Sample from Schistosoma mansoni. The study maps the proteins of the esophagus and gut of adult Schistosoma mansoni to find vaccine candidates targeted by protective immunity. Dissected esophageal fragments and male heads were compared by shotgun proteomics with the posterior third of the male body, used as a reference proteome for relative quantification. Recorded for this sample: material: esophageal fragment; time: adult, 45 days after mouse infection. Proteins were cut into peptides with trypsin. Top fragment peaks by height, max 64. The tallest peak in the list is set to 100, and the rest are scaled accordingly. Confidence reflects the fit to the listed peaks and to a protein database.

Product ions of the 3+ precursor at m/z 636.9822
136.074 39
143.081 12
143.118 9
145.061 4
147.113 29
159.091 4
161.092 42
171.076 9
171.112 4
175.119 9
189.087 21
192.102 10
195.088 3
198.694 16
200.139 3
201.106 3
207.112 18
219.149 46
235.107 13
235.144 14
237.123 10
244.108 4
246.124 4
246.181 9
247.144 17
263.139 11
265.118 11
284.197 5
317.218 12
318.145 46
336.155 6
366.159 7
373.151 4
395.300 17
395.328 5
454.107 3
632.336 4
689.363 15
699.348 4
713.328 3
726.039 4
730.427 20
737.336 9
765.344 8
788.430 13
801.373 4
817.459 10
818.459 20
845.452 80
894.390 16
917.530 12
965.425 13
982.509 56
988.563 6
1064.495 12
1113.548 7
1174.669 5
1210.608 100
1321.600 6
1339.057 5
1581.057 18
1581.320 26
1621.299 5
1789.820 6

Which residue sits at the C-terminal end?
That is lysine (K).

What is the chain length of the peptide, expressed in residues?
Peptide length = 17 residues.

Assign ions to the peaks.
imm. Y 136.074
internal AV-CO 143.118
y1 147.113
imm. W 159.091
a2 161.092
b2-H2O 171.076
internal AV 171.112
b2 189.087
internal HG 195.088
internal SF-CO 207.112
internal FV-CO 219.149
internal SF 235.107
internal VY-CO 235.144
internal YT-CO 237.123
internal GW 244.108
y2 246.181
internal FV 247.144
internal VY 263.139
internal YT 265.118
y3 317.218
b3-H2O 318.145
b3 336.155
internal PMH 366.159
internal GWE 373.151
y5 632.336
y6 689.363
y7 788.430
y8 845.452
y9 982.509
b9 1064.495
y10 1113.548
y11 1210.608

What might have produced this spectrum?
TSFVYTPMHGVGWEAVK
Certainty: 99%

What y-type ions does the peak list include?
y1, y2, y3, y5, y6, y7, y8, y9, y10 and y11.

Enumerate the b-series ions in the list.
b2, b3 and b9.